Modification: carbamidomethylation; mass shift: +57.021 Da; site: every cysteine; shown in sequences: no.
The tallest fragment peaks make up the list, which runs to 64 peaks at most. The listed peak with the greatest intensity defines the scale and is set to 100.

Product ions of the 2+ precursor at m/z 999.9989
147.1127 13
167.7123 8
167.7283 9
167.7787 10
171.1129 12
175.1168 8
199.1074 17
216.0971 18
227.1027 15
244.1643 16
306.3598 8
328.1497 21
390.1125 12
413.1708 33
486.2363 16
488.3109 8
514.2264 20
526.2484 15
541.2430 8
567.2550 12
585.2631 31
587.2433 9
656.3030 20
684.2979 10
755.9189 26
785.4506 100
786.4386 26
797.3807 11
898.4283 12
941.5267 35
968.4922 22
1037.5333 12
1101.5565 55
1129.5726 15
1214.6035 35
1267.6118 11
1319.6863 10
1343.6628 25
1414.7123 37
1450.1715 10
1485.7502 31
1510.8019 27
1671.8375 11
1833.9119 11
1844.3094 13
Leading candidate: TPEWAAEICGVPAEDIIK - secure, 99%
Modified residues: only the fixed ones | Error: +3.2 ppm | Share of listed intensity explained: 44% | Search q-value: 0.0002 | From protein: Molybdopterin-dependent oxidoreductase (JAZ07_09075, A0A9E4P588) | Order not fixed by the main ion series: T1-P2, E7-I8, G10-E14, D15-I17
Ions assigned: 147.11 y1+, 488.31 y4+, 941.53 y9+, 1101.56 y10+, 1414.71 y13+, 1485.75 y14+, 1671.84 y15+, 199.11 b2+, 328.15 b3+, 514.23 b4+, 585.26 b5+, 656.30 b6+, 898.43 b8+, 567.26 b5-H2O+, 171.11 a2+, 486.24 a4+, 227.10 int. PE, 526.25 int. PAEDI, 684.30 int. PEWAAE

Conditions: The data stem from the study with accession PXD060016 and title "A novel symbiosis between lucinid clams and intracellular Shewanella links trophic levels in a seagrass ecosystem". Sample conditions: organism: Loripes orbiculatus with symbionts (Candidatus Thiodiazotropha taylori, Shewanella sp.); material: gill tissue; setting: intertidal seagrass sediment. Protein cleavage by trypsin. Instrument: Q Exactive HF; fragmentation: HCD.